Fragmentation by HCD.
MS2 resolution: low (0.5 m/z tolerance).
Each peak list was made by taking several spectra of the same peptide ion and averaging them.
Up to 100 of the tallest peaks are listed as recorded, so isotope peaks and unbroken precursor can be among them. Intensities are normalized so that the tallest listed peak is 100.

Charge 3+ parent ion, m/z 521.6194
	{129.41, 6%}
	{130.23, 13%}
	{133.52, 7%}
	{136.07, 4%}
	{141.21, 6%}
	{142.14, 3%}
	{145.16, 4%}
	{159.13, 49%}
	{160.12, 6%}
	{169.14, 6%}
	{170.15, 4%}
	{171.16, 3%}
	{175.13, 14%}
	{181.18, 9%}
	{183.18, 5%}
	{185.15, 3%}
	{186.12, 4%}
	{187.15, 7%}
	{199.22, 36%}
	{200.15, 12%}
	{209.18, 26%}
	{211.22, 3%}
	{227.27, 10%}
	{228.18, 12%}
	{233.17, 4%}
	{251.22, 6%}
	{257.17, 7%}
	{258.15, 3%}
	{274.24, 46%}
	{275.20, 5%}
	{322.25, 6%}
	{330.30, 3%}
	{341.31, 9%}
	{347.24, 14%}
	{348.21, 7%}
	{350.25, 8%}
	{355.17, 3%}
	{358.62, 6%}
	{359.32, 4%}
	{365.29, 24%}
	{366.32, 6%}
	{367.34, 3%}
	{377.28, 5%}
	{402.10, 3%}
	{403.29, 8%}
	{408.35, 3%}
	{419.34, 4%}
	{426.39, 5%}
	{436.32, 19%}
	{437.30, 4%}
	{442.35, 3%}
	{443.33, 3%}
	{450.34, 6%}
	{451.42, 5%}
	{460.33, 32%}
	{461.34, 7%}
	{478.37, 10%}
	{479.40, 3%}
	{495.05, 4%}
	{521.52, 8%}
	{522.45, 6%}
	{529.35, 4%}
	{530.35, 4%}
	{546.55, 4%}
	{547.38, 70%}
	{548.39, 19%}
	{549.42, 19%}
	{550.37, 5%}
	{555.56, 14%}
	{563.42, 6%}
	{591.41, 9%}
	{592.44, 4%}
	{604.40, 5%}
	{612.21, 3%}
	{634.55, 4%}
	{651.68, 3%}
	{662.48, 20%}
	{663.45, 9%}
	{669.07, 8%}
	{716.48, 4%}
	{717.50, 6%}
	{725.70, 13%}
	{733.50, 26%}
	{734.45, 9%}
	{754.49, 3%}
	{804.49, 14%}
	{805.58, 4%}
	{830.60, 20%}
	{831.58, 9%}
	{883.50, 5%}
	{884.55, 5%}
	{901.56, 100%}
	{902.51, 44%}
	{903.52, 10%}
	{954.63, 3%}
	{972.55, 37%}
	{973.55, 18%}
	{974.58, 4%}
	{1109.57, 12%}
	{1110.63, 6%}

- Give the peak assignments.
  175.13: y1 +R
274.24: y2 +V
403.29: y3 +E
460.33: y4 +G
547.38: y5 +S
733.50: y6 +W
804.49: y7 +A
901.56: y8 +P
972.55: y9 +A
1109.57: y10 +H
555.56: y10++
669.07: y12++ +NI
725.70: y13++ +L
227.27: b2 +IL
341.31: b3 +N
591.41: b5 +IH
662.48: b6 +A
830.60: b8 +PA
529.35: y5-H2O
209.18: b2-H2O
436.32: b4-H2O
199.22: a2
159.13: immonium W
437.30: b4-H2O M+1
461.34: y4 M+1
548.39: y5 M+1
592.44: b5 M+1
663.45: b6 M+1
734.45: y6 M+1
805.58: y7 M+1
831.58: b8 M+1
902.51: y8 M+1
973.55: y9 M+1
1110.63: y10 M+1

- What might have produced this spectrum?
  ILNIHAPAWSGEVR, probability 0.99